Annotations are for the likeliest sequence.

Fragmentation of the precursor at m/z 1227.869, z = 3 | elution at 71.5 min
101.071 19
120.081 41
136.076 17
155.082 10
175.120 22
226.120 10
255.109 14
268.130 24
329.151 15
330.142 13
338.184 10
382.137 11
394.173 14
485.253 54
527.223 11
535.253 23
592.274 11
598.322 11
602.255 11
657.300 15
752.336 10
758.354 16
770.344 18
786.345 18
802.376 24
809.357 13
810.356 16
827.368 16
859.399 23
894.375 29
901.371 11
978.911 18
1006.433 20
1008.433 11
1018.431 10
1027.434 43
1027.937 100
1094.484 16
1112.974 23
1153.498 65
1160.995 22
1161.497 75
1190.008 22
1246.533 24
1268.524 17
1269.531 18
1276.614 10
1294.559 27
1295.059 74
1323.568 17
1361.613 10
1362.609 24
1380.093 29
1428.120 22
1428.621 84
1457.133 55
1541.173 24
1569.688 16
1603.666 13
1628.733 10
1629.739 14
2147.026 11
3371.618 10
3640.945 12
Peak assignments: 101.071 -> immonium Q, 120.081 -> immonium F, 136.076 -> immonium Y, 155.082 -> int. GP, 175.120 -> y1, 226.120 -> int. GPA, 255.109 -> b3-H2O, 268.130 -> int. GP(ox)P, 329.151 -> y5^2+, 330.142 -> b4, 338.184 -> y2, 485.253 -> y3, 527.223 -> b6-H2O, 535.253 -> int. P(ox)PGPP(ox)G, 602.255 -> b7, 657.300 -> y5, 752.336 -> b9-H2O, 770.344 -> b9, 786.345 -> y6, 809.357 -> b10-H2O, 827.368 -> b10, 978.911 -> y18^2+, 1006.433 -> y8, 1018.431 -> y19-H2O^2+, 1027.434 -> y19^2+, 1027.937 -> y19^2+ 13C, 1094.484 -> b13, 1153.498 -> y9, 1160.995 -> y22^2+, 1268.524 -> y10, 1269.531 -> y10 13C, 1294.559 -> y25^2+, 1295.059 -> y25^2+ 13C, 1361.613 -> b16, 1428.120 -> y28^2+, 1628.733 -> b19, 1629.739 -> b19 13C
Peptide: GSQGSQGPAGP(ox)PGPP(ox)GP(ox)PGPP(ox)GPSGGGYDFGYEGDFYR - speculative, 10%; else GSQGSQGPAGPP(ox)GP(ox)PGP(ox)PGPP(ox)GPSGGGYDFGYEGDFYR - speculative, 10%; else GSQGSQGPAGP(ox)PGP(ox)PGPP(ox)GPP(ox)GPSGGGYDFGYEGDFYR - speculative, 10%; else something else - fair, 70%

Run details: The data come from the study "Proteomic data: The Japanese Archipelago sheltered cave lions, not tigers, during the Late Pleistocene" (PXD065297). Modern bone powder (20 mg) incubated in 50 mM ammonium bicarbonate at 65 °C, BCA-quantified, 20 µg digested overnight with trypsin, C18 StageTip cleanup; nanoLC C18 15 cm column, 77-min gradient, Orbitrap DDA. Sample details: organism: Panthera tigris; material: bone; setting: modern museum specimen; extract: ammonium bicarbonate extraction, trypsin digestion. The digest was prepared with trypsin. Instrument: Orbitrap Exploris 480 (fragmentation by HCD).